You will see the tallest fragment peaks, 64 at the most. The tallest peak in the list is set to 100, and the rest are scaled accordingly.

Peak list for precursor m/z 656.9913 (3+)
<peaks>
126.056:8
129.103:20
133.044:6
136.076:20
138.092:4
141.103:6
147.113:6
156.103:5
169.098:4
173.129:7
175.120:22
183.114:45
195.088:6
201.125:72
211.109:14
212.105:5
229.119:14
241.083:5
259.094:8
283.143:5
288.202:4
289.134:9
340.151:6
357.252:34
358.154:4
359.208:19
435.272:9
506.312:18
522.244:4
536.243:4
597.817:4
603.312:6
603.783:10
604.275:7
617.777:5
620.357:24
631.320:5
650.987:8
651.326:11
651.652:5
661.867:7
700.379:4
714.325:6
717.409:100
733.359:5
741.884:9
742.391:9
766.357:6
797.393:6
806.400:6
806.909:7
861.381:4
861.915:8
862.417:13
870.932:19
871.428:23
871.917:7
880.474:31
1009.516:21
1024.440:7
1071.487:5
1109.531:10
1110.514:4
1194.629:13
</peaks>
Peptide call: EVEEC(cam)KK(cam)EYPNAFIR [0.90]
Modifications: carbamidomethylation on C5 and carbamidomethylation on K7
Elemental formula: C86H133N23O28S
Cleavages seen: 13 of 14
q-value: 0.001
Explained peaks:
* 175.120 = y1
* 288.202 = y2
* 435.272 = y3
* 506.312 = y4
* 620.357 = y5
* 717.409 = y6
* 359.208 = y6 2+
* 880.474 = y7
* 1009.516 = y8
* 1194.629 = y9
* 597.817 = y9 2+
* 661.867 = y10 2+
* 741.884 = y11 2+
* 806.400 = y12 2+
* 870.932 = y13 2+
* 229.119 = b2
* 700.379 = y6-NH3
* 733.359 = y11-NH3 2+
* 797.393 = y12-H2O 2+
* 861.915 = y13-H2O 2+
* 862.417 = y13-NH3 2+
* 211.109 = b2-H2O
* 340.151 = b3-H2O
* 1071.487 = b8-H2O
* 536.243 = b8-H2O 2+
* 617.777 = b9-H2O 2+
* 201.125 = a2
* 650.987 = precursor-H2O 3+
* 651.326 = precursor-NH3 3+
* 212.105 = internal PN
* 241.083 = internal EE-H2O
* 259.094 = internal EE
* 283.143 = internal PNA
* 289.134 = internal C(cam)K
* 133.044 = imm(C(cam))
* 136.076 = imm(Y)
* 742.391 = y11 2+ isotope
* 806.909 = y12 2+ isotope
* 871.428 = y13 2+ isotope

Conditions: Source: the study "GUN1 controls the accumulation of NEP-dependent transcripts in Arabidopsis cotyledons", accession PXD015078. Organism: Arabidopsis thaliana. The sample: strain: Col-0; genotype: wild type; material: seedlings (cotyledons); treatment: none (no lincomycin); time: 6 days after sowing; extract: soluble protein fraction. Peptides were produced with trypsin as the protease. Instrument used: Q Exactive.